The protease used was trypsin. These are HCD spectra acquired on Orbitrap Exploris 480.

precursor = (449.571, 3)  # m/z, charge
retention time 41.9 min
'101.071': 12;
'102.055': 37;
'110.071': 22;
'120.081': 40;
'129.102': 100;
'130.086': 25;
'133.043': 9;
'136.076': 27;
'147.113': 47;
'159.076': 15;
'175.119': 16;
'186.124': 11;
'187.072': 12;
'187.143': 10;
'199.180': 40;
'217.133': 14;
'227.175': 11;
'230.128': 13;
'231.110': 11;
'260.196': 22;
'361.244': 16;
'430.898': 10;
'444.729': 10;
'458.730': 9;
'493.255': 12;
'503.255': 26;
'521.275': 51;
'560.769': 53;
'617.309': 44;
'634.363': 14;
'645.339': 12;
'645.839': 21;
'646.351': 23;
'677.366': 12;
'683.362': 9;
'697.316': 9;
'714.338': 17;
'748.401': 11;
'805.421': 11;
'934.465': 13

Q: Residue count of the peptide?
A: A total of 11 residues.

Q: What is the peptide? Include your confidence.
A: ILDAEQC(cam)KELK (secure)

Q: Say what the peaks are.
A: 147.113 y1 | 260.196 y2 | 677.366 y5 | 805.421 y6 | 934.465 y7 | 503.255 y8^2+ | 560.769 y9^2+ | 617.309 y10^2+ | 227.175 b2 | 129.102 y1-18 | 130.086 y1-17 | 458.730 y7-18^2+ | 199.180 a2 | 101.071 imm(Q) | 102.055 imm(E) | 133.043 imm(C(cam))

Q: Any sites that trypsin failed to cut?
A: The sequence shows 1: after K8.

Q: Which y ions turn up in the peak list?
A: y1, y2, y5, y6, y7, y8, y9 and y10.

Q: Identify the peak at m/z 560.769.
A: At m/z 560.769: y9^2+, corresponding to the last 9 residues (DAEQCKELK), charge 2+.

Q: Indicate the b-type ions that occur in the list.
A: b2.